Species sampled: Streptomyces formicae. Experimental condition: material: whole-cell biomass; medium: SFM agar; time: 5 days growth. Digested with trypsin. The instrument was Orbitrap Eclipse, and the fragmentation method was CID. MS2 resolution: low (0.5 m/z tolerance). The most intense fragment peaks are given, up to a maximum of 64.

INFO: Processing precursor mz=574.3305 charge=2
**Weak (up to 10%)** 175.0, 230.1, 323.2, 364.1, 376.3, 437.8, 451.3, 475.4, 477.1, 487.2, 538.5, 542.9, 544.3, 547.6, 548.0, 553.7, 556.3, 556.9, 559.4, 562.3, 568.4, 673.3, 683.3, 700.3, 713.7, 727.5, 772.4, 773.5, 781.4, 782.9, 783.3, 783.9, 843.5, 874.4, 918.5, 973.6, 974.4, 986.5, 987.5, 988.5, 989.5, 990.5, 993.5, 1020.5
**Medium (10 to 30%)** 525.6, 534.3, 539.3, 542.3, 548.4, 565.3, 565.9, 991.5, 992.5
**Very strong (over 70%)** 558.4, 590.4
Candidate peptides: {"(tmtpro)-AVDHFVR": "99%"}
Elemental formula: C46[13C]7H83N13[15N]2O13; Theoretical neutral mass: 1146.6470 Da; Share of listed intensity explained: 54%; Bonds covered: 6 of 6; Observed mass: 1146.646 Da
Fragment assignments:
175.0,y1
376.3,b1
437.8,b5++
475.4,b2
558.4,y4
559.4,y4 iso1
562.3,a3
565.3,precursor-H2O++
590.4,b3
727.5,b4
772.4,y6
773.5,y6 iso1
874.4,b5
973.6,b6
974.4,b6 iso1